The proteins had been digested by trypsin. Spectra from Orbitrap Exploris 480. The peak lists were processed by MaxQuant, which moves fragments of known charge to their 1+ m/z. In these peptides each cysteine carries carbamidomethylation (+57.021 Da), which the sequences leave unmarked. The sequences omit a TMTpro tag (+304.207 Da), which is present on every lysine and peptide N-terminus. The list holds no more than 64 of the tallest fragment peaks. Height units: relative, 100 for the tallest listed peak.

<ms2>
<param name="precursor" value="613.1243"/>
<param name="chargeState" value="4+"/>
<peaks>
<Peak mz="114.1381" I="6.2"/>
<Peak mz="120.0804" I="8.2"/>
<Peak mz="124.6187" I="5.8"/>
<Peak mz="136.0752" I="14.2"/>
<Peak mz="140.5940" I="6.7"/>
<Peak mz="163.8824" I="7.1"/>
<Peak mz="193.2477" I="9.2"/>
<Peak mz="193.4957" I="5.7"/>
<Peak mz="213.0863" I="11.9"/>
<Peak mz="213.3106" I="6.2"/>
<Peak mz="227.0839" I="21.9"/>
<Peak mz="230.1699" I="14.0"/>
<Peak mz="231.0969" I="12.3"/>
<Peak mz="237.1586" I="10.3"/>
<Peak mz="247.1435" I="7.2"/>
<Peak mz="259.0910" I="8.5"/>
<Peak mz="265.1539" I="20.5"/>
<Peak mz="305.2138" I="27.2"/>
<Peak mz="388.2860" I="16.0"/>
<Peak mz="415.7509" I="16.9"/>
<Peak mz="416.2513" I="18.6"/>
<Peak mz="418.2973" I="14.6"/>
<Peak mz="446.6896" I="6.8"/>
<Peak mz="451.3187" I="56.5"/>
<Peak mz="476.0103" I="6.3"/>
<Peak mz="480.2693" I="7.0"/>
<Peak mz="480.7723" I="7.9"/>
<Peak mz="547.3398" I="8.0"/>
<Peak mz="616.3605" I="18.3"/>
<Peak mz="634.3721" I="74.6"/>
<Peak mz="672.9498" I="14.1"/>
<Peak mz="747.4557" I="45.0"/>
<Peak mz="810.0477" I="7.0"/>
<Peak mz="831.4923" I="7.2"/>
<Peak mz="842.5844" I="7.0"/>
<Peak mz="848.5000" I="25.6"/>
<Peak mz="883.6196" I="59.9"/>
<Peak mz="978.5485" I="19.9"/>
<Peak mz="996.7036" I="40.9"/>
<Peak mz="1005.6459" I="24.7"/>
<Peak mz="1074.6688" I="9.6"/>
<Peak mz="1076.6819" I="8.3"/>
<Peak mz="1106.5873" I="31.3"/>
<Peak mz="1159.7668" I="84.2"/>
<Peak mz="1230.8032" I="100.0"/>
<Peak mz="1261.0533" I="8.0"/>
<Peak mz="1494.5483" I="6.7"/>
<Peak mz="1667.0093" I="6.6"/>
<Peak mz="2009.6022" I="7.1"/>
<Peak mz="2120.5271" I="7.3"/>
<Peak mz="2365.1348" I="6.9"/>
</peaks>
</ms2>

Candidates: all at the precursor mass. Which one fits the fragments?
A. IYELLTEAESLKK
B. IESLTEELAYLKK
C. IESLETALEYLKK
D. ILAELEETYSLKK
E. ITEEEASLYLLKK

B.

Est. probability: 99%
Annotated peaks: 1230.80 y_5 | 1159.77 y_4 | 634.37 b_3 | 883.62 y_2 | 451.32 y_1 | 747.46 b_4 | 996.70 y_3 | 1106.59 b_7 | 305.21 cleaved tag | 848.50 b_5 | 616.36 b_3-18 | 418.30 b_1 | 136.08 imm Y | 231.10 internal-TE | 213.09 internal-TE-18 | 259.09 internal-EE | 547.34 b_2